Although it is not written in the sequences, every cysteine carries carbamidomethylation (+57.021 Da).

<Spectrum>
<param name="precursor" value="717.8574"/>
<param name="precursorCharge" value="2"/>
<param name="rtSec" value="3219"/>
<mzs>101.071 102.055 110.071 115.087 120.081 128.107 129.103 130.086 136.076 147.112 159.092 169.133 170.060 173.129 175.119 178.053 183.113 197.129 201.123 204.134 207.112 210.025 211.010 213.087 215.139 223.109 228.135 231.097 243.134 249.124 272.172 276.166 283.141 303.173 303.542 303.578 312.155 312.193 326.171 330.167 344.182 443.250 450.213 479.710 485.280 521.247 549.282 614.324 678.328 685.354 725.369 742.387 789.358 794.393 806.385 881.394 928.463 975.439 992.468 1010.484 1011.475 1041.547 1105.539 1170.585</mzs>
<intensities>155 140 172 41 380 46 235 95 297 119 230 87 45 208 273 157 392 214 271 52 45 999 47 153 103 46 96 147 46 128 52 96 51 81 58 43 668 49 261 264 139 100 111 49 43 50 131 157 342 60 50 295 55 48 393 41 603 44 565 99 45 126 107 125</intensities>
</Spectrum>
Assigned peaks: 175.119: y1, 303.173: y2, 450.213: y3, 549.282: y4, 678.328: y5, 806.385: y6, 992.468: y7, 1105.539: y8, 201.123: b2, 330.167: b3, 443.250: b4, 485.280: y4-CH4SO, 614.324: y5-CH4SO, 742.387: y6-CH4SO, 789.358: y6-NH3, 928.463: y7-CH4SO, 975.439: y7-NH3, 1041.547: y8-CH4SO, 1170.585: y9-CH4SO, 183.113: b2-H2O, 312.155: b3-H2O, 173.129: a2, 326.171: internal-TEI-H2O, 344.182: internal-TEI, 101.071: immonium Q, 102.055: immonium E, 159.092: immonium W
Likeliest peptide: VTEIWQEVM(+15.99)QR
Estimated probability: 0.99
PTMs: oxidation on M9 | Elemental formula: C62H99N17O20S | Calculated monoisotopic mass: 1433.6973 Da | Mass error: +2.1 ppm | Intensity explained: 58% | Cleavages seen: 9 of 10 | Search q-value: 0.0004 | From protein: Extracellular superoxide dismutase [Cu-Zn] (SOD3, P08294) | Residues: 42-52 | Organism: Homo sapiens | Observed mass: 1433.700 Da | Order taken from the database: V1-T2

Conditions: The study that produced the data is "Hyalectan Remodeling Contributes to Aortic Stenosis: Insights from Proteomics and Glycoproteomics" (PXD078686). Derived from Homo sapiens. Recorded for this sample: material: aortic valve leaflet; extract: 4 M guanidine hydrochloride extract (core matrisome), deglycosylated. The sample was digested using trypsin. Fragmentation by HCD; spectra measured on Q Exactive HF.